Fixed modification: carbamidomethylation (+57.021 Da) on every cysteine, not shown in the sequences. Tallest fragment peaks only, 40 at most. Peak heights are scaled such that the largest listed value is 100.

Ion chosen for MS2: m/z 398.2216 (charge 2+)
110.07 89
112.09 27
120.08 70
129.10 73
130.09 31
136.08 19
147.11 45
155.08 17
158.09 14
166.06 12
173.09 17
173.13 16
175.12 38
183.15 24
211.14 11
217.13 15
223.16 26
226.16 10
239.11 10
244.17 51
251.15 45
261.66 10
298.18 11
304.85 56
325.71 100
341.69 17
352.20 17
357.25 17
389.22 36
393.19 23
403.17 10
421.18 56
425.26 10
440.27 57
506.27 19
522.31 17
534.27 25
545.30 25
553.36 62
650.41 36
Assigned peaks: y1 +K at 147.11, y2 +P at 244.17, y3 +L at 357.25, y5(2+) +TH at 298.18, y1-H2O at 129.10, y1-NH3 at 130.09, y2-H2O at 226.16, b4-H2O at 421.18, b5-H2O at 534.27, a2 at 173.09, prec-H2O(2+) at 389.22, THL internal at 352.20, immonium H at 110.07
Rank 1: EATHLPK
Assignment confidence: very strong, 99%
Formula: C35H58N10O11; Monoisotopic mass: 794.4287 Da; Error: -0.0 ppm; Intensity explained: 38%; Bond coverage: 4 of 6; Source protein: Amidohydrolase family protein (GQ588_06810, A0A857DHV4); Species: Dehalobacter restrictus; Order taken from the database: E1-A2, T3-H4

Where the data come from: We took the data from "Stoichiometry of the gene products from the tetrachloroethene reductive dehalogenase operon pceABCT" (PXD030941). Source organism: Dehalobacter restrictus. Enzymatic digestion was performed using trypsin. Instrument: Orbitrap Exploris 480, HCD.